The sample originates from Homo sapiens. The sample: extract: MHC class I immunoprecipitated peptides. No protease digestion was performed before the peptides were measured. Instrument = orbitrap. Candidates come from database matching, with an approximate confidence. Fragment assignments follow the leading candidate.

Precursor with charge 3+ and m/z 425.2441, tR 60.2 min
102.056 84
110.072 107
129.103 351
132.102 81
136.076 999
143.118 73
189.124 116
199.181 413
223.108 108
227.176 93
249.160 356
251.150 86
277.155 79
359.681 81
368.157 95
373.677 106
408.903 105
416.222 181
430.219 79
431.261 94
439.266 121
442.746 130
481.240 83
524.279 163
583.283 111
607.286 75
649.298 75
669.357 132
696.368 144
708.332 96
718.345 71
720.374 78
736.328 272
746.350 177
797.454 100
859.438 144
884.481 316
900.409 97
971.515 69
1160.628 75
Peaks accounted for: 102.056: Imm-E | 110.072: Imm-H | 132.102: y1 | 136.076: Imm-Y | 189.124: y2 | 199.181: a2 | 227.176: b2 | 249.160: internal LY-CO | 251.150: internal HL | 277.155: internal LY | 368.157: internal TEH | 439.266: y4 | 442.746: y8 2+ | 481.240: internal TEHL | 524.279: y9 2+ | 669.357: y6 | 797.454: y7 | 884.481: y8 | 1160.628: y10
Interpretation: ILYSKTEHLGL, 0.99
PTMs: none | Elemental formula: C59H96N14O17 | Monoisotopic mass: 1272.7078 Da | Mass error: +2.1 ppm | Cleavages seen: 8 of 10 | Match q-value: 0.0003 | Protein: Proteasome activator complex subunit 4 (PSME4, Q14997) | Residues: 152-162 | Species: Homo sapiens | Measured neutral mass: 1272.710 Da